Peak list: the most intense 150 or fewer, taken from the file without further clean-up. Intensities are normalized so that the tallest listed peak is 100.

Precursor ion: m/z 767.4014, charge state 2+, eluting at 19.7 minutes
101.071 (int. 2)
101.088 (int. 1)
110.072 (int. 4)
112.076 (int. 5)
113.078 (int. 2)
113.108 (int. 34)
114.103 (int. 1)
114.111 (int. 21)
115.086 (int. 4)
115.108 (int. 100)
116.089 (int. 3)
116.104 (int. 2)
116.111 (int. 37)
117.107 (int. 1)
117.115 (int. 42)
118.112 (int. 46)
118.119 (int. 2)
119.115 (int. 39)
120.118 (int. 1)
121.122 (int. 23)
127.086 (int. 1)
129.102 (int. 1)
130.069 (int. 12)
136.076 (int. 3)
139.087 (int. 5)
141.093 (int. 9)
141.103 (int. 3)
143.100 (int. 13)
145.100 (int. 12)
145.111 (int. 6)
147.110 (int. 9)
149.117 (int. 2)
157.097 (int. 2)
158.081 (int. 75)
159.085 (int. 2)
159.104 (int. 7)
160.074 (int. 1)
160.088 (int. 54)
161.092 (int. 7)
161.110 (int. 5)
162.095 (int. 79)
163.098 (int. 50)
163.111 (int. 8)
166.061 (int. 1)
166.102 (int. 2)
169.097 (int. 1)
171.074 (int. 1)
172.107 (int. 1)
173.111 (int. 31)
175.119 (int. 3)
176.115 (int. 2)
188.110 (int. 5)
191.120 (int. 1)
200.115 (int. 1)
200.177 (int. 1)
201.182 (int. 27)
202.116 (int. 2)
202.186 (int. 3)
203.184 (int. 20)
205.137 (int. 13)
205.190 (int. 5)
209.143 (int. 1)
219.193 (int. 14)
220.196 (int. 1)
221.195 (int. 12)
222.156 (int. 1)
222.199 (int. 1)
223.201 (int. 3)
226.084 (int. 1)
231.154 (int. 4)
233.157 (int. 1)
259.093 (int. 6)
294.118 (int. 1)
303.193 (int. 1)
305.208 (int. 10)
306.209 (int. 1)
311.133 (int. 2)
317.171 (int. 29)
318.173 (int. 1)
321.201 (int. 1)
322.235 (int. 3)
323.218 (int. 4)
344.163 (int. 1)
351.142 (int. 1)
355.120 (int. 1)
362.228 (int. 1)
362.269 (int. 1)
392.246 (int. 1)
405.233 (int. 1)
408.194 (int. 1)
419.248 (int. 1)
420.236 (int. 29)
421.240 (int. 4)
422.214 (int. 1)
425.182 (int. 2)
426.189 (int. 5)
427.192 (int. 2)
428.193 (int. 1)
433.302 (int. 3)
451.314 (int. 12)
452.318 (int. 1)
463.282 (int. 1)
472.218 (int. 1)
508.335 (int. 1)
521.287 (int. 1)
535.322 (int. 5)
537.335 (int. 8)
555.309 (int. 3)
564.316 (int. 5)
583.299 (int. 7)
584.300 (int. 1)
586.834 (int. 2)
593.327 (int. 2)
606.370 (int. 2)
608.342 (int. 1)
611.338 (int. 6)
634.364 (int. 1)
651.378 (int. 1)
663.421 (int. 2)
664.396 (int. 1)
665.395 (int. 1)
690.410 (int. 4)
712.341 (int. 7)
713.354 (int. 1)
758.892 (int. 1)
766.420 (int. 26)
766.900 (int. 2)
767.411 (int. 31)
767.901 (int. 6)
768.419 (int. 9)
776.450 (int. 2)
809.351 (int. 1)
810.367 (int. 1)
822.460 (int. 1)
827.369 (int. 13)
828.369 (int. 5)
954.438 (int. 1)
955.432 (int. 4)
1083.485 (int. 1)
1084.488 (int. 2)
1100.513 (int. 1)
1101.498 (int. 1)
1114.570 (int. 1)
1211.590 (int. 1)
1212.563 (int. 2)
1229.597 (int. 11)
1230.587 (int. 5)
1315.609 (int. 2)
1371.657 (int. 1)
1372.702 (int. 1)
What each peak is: y1 451.314; y4 822.460; y6 1114.570; b1 420.236; b2 583.299; b3 712.341; b4 827.369; b5 955.432; b6 1083.485; y1-H2O 433.302; y3-NH3 690.410; b4-H2O 809.351; a1 392.246; a2 555.309; precursor-NH3++ 758.892; Imm-Q 101.071; Imm-Y 136.076; tag reporter 113.108; tag reporter 114.103; tag reporter 114.111; tag reporter 115.108; tag reporter 116.104; tag reporter 116.111; tag reporter 117.107; tag reporter 117.115; tag reporter 118.112; tag reporter 118.119; tag reporter 119.115; tag reporter 120.118; tag reporter 121.122; b1 iso1 421.240; y1 iso1 452.318; b2 iso1 584.300; b4 iso1 828.369; b6 iso1 1084.488
Sequence: [+304.2054]-DYEDQQK[+304.2054] (90%)
Modified residues: an iTRAQ 8-plex tag on the N-terminus and an iTRAQ 8-plex tag on K7
Monoisotopic mass: 1532.7932 Da
Precursor neutral mass: 1532.788 Da
Residues the ladder does not order: none

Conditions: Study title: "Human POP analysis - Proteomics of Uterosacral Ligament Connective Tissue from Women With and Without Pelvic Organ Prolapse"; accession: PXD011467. The sample analysed here came from Homo sapiens. The sample: material: uterosacral ligament connective tissue. Proteins were digested with trypsin. The mass spectrometer used for acquisition was Q Exactive.